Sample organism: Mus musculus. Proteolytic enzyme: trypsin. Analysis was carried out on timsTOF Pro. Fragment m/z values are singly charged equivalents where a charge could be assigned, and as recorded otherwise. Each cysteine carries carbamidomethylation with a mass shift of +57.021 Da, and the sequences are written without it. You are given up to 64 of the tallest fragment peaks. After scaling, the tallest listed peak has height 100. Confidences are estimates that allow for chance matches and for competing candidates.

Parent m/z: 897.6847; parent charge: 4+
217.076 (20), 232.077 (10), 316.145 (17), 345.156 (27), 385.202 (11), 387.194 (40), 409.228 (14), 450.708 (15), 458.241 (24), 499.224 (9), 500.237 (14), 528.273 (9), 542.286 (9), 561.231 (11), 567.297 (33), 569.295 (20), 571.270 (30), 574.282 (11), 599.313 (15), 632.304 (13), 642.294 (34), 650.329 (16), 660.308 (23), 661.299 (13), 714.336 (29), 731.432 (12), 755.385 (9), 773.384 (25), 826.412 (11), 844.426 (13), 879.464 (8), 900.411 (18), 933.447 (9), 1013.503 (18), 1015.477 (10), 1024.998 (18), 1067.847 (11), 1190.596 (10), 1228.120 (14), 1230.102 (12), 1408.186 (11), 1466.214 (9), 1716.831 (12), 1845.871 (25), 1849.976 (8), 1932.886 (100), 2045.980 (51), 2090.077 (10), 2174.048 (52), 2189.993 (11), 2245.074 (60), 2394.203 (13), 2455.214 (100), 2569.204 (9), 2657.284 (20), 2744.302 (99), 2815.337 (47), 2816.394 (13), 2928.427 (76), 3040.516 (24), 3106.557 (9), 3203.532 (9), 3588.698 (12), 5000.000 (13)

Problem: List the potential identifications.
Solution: SEVACLLASSDPLAQISEDKPYAELWM[Oxidation]GTHPR (99%)

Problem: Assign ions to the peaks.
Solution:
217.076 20 unknown
232.077 10 internal-AC
316.145 17 b3
345.156 27 unknown
385.202 11 unknown
387.194 40 b4
409.228 14 y3
450.708 15 y7++
458.241 24 internal-ACLL
499.224 9 unknown
500.237 14 unknown
528.273 9 unknown
542.286 9 unknown
561.231 11 unknown
567.297 33 y5
569.295 20 unknown
571.270 30 unknown
574.282 11 unknown
599.313 15 unknown
632.304 13 unknown
642.294 34 b6-H2O
650.329 16 unknown
660.308 23 b6
661.299 13 unknown
714.336 29 y6
731.432 12 unknown
755.385 9 b7-H2O
773.384 25 b7
826.412 11 b8-H2O
844.426 13 b8
879.464 8 unknown
900.411 18 y7
933.447 9 unknown
1013.503 18 y8
1015.477 10 unknown
1024.998 18 unknown
1067.847 11 y28+++
1190.596 10 unknown
1228.120 14 y21++
1230.102 12 unknown
1408.186 11 y25++
1466.214 9 unknown
1716.831 12 y14
1845.871 25 y15
1849.976 8 unknown
1932.886 100 y16
2045.980 51 y17
2090.077 10 unknown
2174.048 52 y18
2189.993 11 unknown
2245.074 60 y19
2394.203 13 unknown
2455.214 100 y21
2569.204 9 unknown
2657.284 20 y23
2744.302 99 y24
2815.337 47 y25
2816.394 13 unknown
2928.427 76 y26
3040.516 24 unknown
3106.557 9 unknown
3203.532 9 unknown
3588.698 12 unknown
5000.000 13 unknown

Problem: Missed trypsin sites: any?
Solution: Zero missed sites.